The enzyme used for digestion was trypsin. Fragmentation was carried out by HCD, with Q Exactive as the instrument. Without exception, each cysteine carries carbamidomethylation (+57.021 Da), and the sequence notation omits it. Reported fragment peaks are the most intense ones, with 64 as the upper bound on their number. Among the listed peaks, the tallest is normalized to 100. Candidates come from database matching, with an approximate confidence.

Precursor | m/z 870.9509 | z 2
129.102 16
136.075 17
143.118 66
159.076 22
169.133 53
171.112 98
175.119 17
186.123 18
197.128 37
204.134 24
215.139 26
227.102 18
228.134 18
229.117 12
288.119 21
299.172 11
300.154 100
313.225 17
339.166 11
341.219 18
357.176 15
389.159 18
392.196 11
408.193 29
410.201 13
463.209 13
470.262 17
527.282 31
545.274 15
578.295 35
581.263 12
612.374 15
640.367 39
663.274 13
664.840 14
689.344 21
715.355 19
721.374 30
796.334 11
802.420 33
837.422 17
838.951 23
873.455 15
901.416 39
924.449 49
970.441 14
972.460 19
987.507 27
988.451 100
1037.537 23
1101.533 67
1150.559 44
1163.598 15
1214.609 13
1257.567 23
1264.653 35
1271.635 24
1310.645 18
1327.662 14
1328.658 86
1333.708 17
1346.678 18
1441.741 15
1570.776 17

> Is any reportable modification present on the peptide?
Yes, oxidation on M16.

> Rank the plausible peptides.
AVELGGLISGEHGIGM[Oxidation]GK
Conf.: confident

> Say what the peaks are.
- 204.134: y2
- 408.193: y4
- 578.295: y6
- 715.355: y7
- 901.416: y9
- 988.451: y10
- 1101.533: y11
- 1214.609: y12
- 1271.635: y13
- 1328.658: y14
- 664.840: y14(2+)
- 1441.741: y15
- 721.374: y15(2+)
- 1570.776: y16
- 171.112: b2
- 300.154: b3
- 470.262: b5
- 527.282: b6
- 640.367: b7
- 1163.598: b12
- 1333.708: b14
- 129.102: y1-18
- 186.123: y2-18
- 837.422: y9-64
- 924.449: y10-64
- 970.441: y10-18
- 1037.537: y11-64
- 1264.653: y14-64
- 1310.645: y14-18
- 143.118: a2
- 612.374: a7
- 838.951: p-64(2+)
- 228.134: int LGG
- 229.117: int VE
- 341.219: int LGGL
- 357.176: int ELGG